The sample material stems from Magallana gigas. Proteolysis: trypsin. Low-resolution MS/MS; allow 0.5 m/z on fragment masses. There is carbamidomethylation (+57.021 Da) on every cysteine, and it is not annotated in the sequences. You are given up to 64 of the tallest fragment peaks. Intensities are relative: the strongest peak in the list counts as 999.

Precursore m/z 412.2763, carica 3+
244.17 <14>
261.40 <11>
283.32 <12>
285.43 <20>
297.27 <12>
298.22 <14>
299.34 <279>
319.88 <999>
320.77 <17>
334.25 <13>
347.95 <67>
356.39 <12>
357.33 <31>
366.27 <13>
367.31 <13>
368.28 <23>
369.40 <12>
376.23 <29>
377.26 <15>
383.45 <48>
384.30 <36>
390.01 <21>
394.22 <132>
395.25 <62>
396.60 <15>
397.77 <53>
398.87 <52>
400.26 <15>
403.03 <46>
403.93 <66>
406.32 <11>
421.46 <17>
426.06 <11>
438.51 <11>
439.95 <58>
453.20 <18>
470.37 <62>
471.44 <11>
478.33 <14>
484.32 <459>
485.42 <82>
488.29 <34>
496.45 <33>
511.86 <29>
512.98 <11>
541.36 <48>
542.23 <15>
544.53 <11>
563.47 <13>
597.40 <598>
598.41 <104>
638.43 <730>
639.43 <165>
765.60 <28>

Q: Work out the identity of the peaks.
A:
m/z 299.34: b5++
m/z 319.88: y6++
m/z 347.95: b6++
m/z 357.33: y3
m/z 376.23: y7++
m/z 383.45: b7++
m/z 439.95: b8++
m/z 470.37: y4
m/z 471.44: y4 isotope
m/z 484.32: b4
m/z 485.42: b4 isotope
m/z 496.45: b9++
m/z 541.36: y5
m/z 542.23: y5 isotope
m/z 597.40: b5
m/z 598.41: b5 isotope
m/z 638.43: y6
m/z 639.43: y6 isotope
m/z 765.60: b7

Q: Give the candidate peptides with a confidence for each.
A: KIEILPALLPK, 0.99

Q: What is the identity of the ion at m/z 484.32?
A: m/z 484.32: b4, the first 4 residues (KIEI), charge 1+.

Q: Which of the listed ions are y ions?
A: y3, y4, y5, y6 and y7.

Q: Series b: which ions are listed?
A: b4, b5, b6, b7, b8 and b9.